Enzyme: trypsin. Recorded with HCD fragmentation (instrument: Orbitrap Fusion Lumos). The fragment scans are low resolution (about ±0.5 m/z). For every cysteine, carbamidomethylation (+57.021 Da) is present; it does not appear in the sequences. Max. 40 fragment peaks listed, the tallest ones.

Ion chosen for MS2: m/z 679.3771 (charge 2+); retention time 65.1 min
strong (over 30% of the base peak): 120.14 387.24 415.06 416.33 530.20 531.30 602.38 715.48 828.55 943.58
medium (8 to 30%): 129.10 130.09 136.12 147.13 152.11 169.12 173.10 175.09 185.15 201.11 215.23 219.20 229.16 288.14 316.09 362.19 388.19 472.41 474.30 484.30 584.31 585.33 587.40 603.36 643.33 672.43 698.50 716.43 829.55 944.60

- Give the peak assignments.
  - 147.13: y1
- 416.33: y3
- 602.38: y5
- 715.48: y6
- 828.55: y7
- 943.58: y8
- 472.41: y8²⁺
- 169.12: b2
- 316.09: b3
- 530.20: b5
- 643.33: b6
- 129.10: y1-H2O
- 584.31: y5-H2O
- 152.11: b2-NH3
- 288.14: a3
- 387.24: a4
- 415.06: b4 or y7²⁺
- 120.14: immonium F
- 603.36: y5 13C
- 716.43: y6 13C
- 829.55: y7 13C
- 944.60: y8 13C

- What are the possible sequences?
  [-17.0265]-QGFVDLLADRLK (0.99)

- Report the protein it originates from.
  Pyrimidine-specific ribonucleoside hydrolase RihA (rihA, Q8XBL8), residues 297 to 308.

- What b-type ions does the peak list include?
  b2, b3, b5 and b6.

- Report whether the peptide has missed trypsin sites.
  1, C-terminal to R10.